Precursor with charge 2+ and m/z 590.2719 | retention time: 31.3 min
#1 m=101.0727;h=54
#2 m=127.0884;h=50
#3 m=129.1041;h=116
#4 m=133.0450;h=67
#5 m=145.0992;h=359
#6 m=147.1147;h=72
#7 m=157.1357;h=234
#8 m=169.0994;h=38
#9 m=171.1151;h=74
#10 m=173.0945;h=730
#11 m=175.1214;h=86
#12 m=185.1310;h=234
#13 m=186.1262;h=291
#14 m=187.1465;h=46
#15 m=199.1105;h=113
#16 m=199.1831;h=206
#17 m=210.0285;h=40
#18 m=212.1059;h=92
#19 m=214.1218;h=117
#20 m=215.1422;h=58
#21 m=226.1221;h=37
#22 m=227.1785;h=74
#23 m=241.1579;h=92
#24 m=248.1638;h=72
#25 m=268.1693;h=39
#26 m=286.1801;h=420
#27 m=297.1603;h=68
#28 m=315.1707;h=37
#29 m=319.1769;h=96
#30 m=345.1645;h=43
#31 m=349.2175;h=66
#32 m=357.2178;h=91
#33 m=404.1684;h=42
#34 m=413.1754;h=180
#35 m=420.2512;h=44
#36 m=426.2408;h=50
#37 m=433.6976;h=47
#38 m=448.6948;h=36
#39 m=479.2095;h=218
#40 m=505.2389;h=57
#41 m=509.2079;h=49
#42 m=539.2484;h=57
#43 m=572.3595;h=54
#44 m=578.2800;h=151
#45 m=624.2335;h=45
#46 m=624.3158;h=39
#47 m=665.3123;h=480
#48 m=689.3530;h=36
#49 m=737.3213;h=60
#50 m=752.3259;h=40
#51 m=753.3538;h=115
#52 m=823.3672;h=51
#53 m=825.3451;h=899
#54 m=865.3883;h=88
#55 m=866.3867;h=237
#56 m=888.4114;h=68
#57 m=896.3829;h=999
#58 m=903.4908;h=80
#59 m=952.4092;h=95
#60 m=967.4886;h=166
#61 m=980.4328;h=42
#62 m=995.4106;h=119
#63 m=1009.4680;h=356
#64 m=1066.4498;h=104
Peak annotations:
* 129.10 = y(1)-H2O
* 133.05 = immonium C(cam)
* 147.11 = y(1)
* 157.14 = a(2)
* 185.13 = b(2)
* 286.18 = a(3)
* 509.21 = y(4)
* 624.23 = y(5)
* 737.32 = y(6)
* 995.41 = y(8)
* 1066.45 = y(9)
Match: IAEELDC[Carbamidomethyl]SDK
Posterior probability: 90%
Modified residues: carbamidomethylation on C7; Matched intensity: 16%; Backbone bonds with an ion: 6 of 9; Source protein: Helix-turn-helix domain-containing protein (RAK27_11600, A0AAW9JS27); Position in protein: 58-67; Organism: Carnobacterium maltaromaticum

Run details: The sample: material: bacterial cells; medium: meat simulation medium; time: exponential growth phase. Proteins were cut into peptides with trypsin. The peptide ions were fragmented by HCD; the mass spectrometer was Q Exactive HF-X.